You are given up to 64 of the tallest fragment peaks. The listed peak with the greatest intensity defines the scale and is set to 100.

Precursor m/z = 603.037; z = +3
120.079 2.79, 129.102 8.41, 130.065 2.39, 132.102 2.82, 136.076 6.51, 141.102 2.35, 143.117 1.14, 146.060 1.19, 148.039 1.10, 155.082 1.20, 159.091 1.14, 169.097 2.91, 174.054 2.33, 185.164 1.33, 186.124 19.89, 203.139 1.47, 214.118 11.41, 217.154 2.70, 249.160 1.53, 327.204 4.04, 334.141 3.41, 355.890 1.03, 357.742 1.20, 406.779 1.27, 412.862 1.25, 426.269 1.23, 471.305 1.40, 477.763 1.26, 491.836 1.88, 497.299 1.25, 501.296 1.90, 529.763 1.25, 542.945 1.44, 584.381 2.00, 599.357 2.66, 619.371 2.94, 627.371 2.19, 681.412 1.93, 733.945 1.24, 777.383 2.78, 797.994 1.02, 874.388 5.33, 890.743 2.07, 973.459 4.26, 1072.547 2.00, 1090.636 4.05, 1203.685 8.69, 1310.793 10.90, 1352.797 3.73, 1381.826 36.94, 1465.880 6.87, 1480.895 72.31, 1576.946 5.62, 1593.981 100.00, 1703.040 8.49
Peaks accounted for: 129.102 -> y1-H2O; 186.124 -> a2; 214.118 -> b2; 327.204 -> b3; 426.269 -> b4; 471.305 -> y4; 584.381 -> y5; 599.357 -> y11++; 1310.793 -> y12; 1381.826 -> y13; 1480.895 -> y14; 1576.946 -> y15-NH3; 1593.981 -> y15
Best hit: NVIVALARDSLALARPK (90%)
Theoretical neutral mass: 1806.0840 Da | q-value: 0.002 | Protein's organism: Homo sapiens | Order not fixed by the main ion series: N1-V2, A7-A12, A14-K17

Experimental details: In terms of species, the sample is from Homo sapiens. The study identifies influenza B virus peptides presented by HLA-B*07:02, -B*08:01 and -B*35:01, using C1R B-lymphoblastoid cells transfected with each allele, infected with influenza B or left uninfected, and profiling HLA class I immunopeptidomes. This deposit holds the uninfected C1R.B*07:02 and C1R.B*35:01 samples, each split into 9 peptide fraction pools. Recorded for this sample: strain: C1R.B*07:02; material: B-lymphoblastoid cells; genotype: transfected with HLA-B*07:02; treatment: uninfected; extract: HLA class I peptides immunopurified with W6/32 antibody; fraction: pool 6. Measurement was carried out with no protease digestion. Spectra from Q Exactive.